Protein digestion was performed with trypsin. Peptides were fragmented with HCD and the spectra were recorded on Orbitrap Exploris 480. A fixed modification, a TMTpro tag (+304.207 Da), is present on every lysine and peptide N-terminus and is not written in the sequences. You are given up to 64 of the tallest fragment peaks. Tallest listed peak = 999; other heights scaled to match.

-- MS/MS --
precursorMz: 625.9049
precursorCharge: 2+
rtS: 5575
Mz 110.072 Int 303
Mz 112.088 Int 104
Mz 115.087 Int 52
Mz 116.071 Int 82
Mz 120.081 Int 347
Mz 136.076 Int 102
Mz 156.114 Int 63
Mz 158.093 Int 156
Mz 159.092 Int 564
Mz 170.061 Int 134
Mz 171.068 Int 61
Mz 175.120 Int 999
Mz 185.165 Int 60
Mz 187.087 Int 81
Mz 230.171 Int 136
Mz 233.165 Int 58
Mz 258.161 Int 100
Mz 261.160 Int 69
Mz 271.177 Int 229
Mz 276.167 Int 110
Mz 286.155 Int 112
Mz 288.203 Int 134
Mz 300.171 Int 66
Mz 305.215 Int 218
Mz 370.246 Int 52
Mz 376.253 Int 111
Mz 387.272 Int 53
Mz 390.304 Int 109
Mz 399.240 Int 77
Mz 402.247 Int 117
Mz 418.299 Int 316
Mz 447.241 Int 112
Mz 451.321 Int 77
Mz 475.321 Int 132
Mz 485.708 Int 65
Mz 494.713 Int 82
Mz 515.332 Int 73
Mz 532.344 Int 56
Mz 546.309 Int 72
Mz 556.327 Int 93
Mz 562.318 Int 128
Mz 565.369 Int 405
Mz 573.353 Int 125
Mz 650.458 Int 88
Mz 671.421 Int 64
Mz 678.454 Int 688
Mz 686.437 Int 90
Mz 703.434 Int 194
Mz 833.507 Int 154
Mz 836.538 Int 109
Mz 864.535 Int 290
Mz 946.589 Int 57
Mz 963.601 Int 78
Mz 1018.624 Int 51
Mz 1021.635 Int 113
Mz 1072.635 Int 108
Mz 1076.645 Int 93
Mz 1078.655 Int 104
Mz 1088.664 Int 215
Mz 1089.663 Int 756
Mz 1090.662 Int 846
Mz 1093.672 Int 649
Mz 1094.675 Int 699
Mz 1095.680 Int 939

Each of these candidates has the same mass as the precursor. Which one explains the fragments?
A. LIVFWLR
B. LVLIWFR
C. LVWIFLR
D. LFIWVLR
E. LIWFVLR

D, sequence LFIWVLR. Matches (b and y ions) = 5 for A, 3 for B, 6 for C, 11 for D and 7 for E.

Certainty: almost certain, 99%
Labelled peaks: 175.120 is y1+, 288.203 is y2+, 387.272 is y3+, 573.353 is y4+, 686.437 is y5+, 833.507 is y6+, 418.299 is b1+, 565.369 is b2+, 678.454 is b3+, 864.535 is b4+, 963.601 is b5+, 158.093 is y1-NH3+, 271.177 is y2-NH3+, 370.246 is y3-NH3+, 556.327 is y4-NH3+, 390.304 is a1+, 650.458 is a3+, 836.538 is a4+, 399.240 is internal-IWV, 447.241 is internal-FIW, 546.309 is internal-FIWV, 112.088 is R-NH3 immonium, 120.081 is F immonium, 159.092 is W immonium, 305.215 is cleaved tag